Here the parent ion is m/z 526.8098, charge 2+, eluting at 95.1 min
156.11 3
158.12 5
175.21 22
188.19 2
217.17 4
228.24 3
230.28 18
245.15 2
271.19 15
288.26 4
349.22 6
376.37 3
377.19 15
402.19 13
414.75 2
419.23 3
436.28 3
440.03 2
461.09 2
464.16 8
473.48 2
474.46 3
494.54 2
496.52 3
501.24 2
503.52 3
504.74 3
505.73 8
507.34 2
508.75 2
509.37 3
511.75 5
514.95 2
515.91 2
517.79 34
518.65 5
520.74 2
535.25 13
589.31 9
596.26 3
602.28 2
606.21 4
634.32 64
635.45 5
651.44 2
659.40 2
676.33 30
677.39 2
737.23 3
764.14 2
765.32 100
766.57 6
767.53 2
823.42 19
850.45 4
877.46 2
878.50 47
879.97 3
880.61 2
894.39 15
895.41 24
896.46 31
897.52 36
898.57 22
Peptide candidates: {"[+229.1629]-FSAVMLR": "99%"}
Chemical formula: C45[13C]4H82N11[15N]O11S
Bonds covered: 6 of 6
Protein: formate--tetrahydrofolate ligase (PAPYR_5307, A0ABQ8UMU2)
Position in protein: 179-185
Taxon: Paratrimastix pyriformis
Peaks accounted for: 158.12: y1-NH3, 175.21: y1, 271.19: y2-NH3, 288.26: y2, 349.22: a1, 377.19: b1, 402.19: y3-NH3, 419.23: y3, 436.28: a2, 464.16: b2, 507.34: a3, 517.79: parent-H2O++, 535.25: b3, 589.31: y5, 634.32: b4, 635.45: b4 M+1, 659.40: y6-NH3, 676.33: y6, 677.39: y6 M+1, 765.32: b5, 850.45: a6, 878.50: b6

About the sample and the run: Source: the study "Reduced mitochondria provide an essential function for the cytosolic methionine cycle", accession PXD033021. The sample originates from Paratrimastix pyriformis. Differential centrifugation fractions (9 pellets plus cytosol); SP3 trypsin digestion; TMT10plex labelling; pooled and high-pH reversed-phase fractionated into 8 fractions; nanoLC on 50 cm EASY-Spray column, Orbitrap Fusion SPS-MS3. Recorded for this sample: material: cells; tmt channels: differential centrifugation subcellular fractions (LOPIT). Proteolytic enzyme: trypsin. Acquisition details: instrument Orbitrap Fusion, fragmentation CID. Fragments were measured at unit resolution, so match them within 0.5 m/z.